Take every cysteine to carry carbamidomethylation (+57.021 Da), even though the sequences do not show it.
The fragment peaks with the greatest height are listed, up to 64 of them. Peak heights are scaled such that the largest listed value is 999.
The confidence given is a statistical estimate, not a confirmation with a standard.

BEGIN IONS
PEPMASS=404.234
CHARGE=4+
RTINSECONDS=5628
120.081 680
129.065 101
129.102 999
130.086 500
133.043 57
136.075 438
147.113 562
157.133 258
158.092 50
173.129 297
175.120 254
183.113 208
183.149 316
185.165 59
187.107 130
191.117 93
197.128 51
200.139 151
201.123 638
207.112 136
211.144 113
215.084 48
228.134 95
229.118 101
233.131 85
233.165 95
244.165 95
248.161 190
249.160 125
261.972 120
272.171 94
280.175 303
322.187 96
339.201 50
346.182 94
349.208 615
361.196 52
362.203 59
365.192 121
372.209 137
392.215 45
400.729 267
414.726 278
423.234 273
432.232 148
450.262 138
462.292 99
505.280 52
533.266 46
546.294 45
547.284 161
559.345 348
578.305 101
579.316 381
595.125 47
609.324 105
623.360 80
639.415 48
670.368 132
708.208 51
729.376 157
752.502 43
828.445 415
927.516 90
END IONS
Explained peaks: 129.10 is b2^2 | 130.09 is y1-17 | 147.11 is y1 | 248.16 is y2 | 280.18 is y5^2 | 339.20 is internal-QPI | 349.21 is y3 | 365.19 is b6^2 | 372.21 is y13^4 | 414.73 is b7^2 | 462.29 is y4 | 559.35 is y5 | 729.38 is b6 | 828.45 is b7 | 927.52 is b8
Assignment: KKELDDVVQPITTK
ID confidence: confident
Mods: none | Chemical formula: C71H124N18O24 | Matched intensity: 40% | Bond coverage: 10 of 13 | Protein: Endoplasmic reticulum chaperone BIP (TRIADDRAFT_63625, B3RNC0) | Observed mass: 1612.907 Da

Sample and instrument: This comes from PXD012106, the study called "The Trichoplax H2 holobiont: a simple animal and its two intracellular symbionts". The sample was taken from Trichoplax sp. H2. Sample details: material: whole animals. For digestion, trypsin was used. Spectra from Q Exactive, fragmentation method HCD.